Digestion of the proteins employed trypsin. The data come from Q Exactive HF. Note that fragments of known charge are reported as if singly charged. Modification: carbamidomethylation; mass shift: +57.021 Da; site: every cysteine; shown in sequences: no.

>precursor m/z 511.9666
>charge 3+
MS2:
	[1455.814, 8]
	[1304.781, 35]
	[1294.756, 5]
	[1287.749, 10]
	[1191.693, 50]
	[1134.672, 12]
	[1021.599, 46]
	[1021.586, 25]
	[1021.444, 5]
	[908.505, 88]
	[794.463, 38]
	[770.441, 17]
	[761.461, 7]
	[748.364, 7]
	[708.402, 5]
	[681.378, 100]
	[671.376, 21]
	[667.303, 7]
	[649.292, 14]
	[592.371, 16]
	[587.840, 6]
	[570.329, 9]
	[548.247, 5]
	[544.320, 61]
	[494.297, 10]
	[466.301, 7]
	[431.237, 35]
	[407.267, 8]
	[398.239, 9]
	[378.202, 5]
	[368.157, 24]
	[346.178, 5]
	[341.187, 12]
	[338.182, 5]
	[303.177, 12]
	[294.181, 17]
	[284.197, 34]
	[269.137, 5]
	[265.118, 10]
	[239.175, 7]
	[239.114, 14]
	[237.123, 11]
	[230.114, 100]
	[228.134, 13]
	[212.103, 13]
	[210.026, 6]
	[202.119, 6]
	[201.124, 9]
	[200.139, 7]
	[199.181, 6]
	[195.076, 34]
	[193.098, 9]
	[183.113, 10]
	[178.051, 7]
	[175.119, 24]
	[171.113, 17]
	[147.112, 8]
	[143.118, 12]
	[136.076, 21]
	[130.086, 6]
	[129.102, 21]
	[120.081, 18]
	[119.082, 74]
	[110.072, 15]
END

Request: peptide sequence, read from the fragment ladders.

The neutral mass of the precursor (m/z 511.9666, 3+) is 1532.878 Da.

Start at 19.018 (water plus a proton) and follow the y series from the C-terminus:
y1 175.119: +156.101 = R
y2 303.177: +128.058 = Q
y3 431.237: +128.060 = Q
y4 544.320: +113.083 = L/I
y5 681.378: +137.058 = H
y6 794.463: +113.085 = L/I
y7 908.505: +114.042 = N
y8 1021.586: +113.081 = L/I
y9 1134.672: +113.086 = L/I
y10 1191.693: +57.021 = G
y11 1304.781: +113.088 = L/I
Last y ion to MH+: 229.10 = tentatively Q + T, order unknown

Sequence with mass gaps: <229.10>LGLLNLHLQQR. Leu and Ile weigh the same, so both are written L.

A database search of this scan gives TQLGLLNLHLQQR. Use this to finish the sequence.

TQ accounts for the 229.10 gap (calc. 229.106).
Total: 1532.879 Da calculated, 1532.878 Da from the precursor.

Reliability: 0.99
Peak assignments:
y1	175.119
y2	303.177
y3	431.237
y4	544.320
y5	681.378
y6	794.463
y7	908.505
y8	1021.586
y9	1134.672
y10	1191.693
y11	1304.781
b2	230.114
y10-17^2	587.840
y11-17	1287.749
y12-17^2	708.402
b2-18	212.103
a2	202.119
internal-LG-28	143.118
internal-LG	171.113
internal-LN-28	200.139
internal-LN	228.134
internal-LGL	284.197
internal-GLLN	398.239
immonium H	110.072